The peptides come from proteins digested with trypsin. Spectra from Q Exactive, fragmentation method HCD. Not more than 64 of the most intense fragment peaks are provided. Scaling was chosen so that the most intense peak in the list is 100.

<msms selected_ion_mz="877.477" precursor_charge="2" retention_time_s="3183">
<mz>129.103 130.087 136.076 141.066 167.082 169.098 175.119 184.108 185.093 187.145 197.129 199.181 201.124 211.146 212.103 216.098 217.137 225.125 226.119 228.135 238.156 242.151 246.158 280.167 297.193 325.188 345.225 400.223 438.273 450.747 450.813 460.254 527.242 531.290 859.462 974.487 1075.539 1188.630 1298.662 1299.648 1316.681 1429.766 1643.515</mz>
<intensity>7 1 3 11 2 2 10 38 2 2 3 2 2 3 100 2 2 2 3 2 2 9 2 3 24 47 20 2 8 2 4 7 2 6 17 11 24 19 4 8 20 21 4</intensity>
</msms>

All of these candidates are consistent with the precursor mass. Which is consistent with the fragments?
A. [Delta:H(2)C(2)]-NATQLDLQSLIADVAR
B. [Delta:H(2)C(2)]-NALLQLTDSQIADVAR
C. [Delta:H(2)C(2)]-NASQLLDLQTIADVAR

B. Matched b and y ion counts: 7 for A, 15 for B and 7 for C.

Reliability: 90%
Fragment ions: b1 (141.066), y1 (175.119), a2 (184.108), b2 (212.103), SQ internal (216.098), LQ internal (242.151), y2 (246.158), a3 (297.193), b3 (325.188), y3 (345.225), SQIA internal (400.223), b4 (438.273), y4 (460.254), y5 (531.290), y8 (859.462), y9 (974.487), y10 (1075.539), y11 (1188.630), y12-H2O (1298.662), y12-NH3 (1299.648), y12 (1316.681), y13 (1429.766)